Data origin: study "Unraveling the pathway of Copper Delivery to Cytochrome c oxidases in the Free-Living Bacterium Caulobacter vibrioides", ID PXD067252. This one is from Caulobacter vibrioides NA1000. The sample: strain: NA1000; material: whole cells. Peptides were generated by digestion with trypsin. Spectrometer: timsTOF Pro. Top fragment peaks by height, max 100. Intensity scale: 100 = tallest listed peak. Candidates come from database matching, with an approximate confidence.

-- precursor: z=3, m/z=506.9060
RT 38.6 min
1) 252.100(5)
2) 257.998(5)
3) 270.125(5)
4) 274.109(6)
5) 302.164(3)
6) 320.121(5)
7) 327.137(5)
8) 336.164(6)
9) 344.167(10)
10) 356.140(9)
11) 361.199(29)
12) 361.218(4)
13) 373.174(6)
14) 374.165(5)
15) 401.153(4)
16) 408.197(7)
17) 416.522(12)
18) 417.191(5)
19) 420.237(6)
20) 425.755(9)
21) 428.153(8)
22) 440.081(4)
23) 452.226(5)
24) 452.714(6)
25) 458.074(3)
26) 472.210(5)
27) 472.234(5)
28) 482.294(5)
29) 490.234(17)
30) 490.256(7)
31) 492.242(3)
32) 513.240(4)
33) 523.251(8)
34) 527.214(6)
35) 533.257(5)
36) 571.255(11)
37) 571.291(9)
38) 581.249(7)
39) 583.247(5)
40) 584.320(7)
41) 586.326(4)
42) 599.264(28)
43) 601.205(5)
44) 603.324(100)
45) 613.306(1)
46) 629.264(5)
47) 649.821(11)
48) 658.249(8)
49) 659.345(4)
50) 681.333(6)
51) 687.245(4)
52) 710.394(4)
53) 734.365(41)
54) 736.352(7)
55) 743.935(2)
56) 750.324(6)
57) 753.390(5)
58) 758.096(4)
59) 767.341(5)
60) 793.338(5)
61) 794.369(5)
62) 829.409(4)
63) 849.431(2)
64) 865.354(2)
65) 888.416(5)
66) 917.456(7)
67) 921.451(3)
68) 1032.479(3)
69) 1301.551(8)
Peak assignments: 361.199 (y2 +WR) | 490.234 (y3 +E) | 603.324 (y4 +L) | 302.164 (y4++) | 734.365 (y5 +M) | 373.174 (b3 +KDE) | 599.264 (b5 +PE) | 344.167 (y2-NH3) | 472.234 (y3-H2O) | 1032.479 (y7-NH3) | 356.140 (b3-NH3) | 581.249 (b5-H2O) | 767.341 (b6-H2O) | 571.255 (b9-NH3++)
Rank 1: KDEPEWMLEWR (confidence 0.99)
Modified residues: none | Formula: C69H99N17O20S | Precursor mass error: -0.7 ppm | Cleavages seen: 6 of 10 | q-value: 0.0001 | Source protein: ABC transporter-associated protein SufB (sufB, A0A0H3C9H3)